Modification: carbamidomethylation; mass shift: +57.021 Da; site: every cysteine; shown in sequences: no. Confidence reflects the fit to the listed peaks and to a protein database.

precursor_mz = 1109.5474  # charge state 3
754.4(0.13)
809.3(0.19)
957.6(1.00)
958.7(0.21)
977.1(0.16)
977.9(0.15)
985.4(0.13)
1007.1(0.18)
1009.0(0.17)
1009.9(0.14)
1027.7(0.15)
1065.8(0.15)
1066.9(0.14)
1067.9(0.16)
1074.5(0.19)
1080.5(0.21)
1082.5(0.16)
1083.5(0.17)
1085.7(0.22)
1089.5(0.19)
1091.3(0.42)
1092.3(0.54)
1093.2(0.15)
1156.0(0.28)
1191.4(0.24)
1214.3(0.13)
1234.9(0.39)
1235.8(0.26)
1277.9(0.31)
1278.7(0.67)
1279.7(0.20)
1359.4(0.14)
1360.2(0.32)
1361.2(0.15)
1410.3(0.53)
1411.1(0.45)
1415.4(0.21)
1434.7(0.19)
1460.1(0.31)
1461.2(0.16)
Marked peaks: y18++ (977.1), y20++ (1091.3), y21++ (1156.0), y22++ (1191.4), y23++ (1234.9), y24++ (1277.9), y26++ (1410.3), y27++ (1460.1), b7-H2O (754.4)
Proposed peptide: GFGFVTYSSAEEVNNAIESLDGVDLNGRPIR (prob. 0.90)
Modified residues: none
Molecular formula: C145H224N40O50
Calculated monoisotopic mass: 3325.6215 Da
Intensity explained: 27%
Backbone bonds with an ion: 8 of 30
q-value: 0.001
Neutral mass: 3325.620 Da
Residues whose order the peaks leave open: G1-F4, T6-Y7, E12-V13, N14-R31

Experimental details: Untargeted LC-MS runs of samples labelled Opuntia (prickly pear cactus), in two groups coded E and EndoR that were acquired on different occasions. Digestion protease: trypsin. Fragmentation type: CID. Fragments were measured at unit resolution, so match them within 0.5 m/z.